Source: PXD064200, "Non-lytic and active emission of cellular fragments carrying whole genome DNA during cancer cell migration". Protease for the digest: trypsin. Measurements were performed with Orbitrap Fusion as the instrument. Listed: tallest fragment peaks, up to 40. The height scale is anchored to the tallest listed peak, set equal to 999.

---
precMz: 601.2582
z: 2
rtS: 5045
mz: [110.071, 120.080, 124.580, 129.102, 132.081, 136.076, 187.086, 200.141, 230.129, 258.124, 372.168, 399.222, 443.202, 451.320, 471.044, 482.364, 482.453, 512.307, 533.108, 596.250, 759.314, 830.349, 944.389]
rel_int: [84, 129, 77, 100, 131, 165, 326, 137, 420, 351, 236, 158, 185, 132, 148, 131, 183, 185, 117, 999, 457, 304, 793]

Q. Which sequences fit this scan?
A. AWNAYPYC(cm)R
Reliability: 99%

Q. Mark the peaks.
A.
mz,ion
136.076,imm. Y
230.129,a2
258.124,b2
372.168,b3
443.202,b4
596.250,y4
759.314,y5
830.349,y6
944.389,y7

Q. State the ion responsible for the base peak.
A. That's y4 at m/z 596.250, in other words the last 4 residues (PYCR), charge 1+.

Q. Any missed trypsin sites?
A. Zero.

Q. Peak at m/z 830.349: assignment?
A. It is y6 at m/z 830.349: the last 6 residues (AYPYCR), charge 1+.